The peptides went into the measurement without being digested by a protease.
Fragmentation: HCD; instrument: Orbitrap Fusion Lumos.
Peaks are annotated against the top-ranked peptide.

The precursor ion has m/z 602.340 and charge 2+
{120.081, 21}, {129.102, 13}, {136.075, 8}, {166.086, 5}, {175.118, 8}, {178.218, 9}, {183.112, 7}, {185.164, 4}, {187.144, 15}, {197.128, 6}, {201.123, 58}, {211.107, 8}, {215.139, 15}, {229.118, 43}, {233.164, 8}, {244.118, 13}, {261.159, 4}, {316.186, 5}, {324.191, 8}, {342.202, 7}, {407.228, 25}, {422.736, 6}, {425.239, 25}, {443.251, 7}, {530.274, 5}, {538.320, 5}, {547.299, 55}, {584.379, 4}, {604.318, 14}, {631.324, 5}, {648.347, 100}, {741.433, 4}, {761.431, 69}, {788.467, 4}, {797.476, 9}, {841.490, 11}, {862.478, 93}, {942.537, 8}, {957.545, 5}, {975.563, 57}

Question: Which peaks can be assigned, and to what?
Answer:
648.347,y5
862.478,y7
761.431,y6
201.123,a2
975.563,y8
547.299,y4
229.118,b2
425.239,b4-H2O
120.081,F immonium
187.144,internal LT-CO
215.139,internal LT
211.107,b2-H2O
175.118,y1
324.191,b3-H2O
443.251,b4
342.202,b3
197.128,internal LT-H2O
422.736,y7-H2O 2+
530.274,y4-NH3
316.186,internal TIT
538.320,b5-H2O
957.545,y8-H2O
631.324,y5-NH3

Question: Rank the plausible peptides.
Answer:
1. EVLTITPFQR | 0.99

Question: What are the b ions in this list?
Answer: b2, b3 and b4.

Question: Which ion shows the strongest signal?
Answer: The identity of the m/z 648.347 peak is y5: the last 5 residues (TPFQR), charge 1+.

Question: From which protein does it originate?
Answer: Complement component C6 (C6, P13671), residues 711 to 720.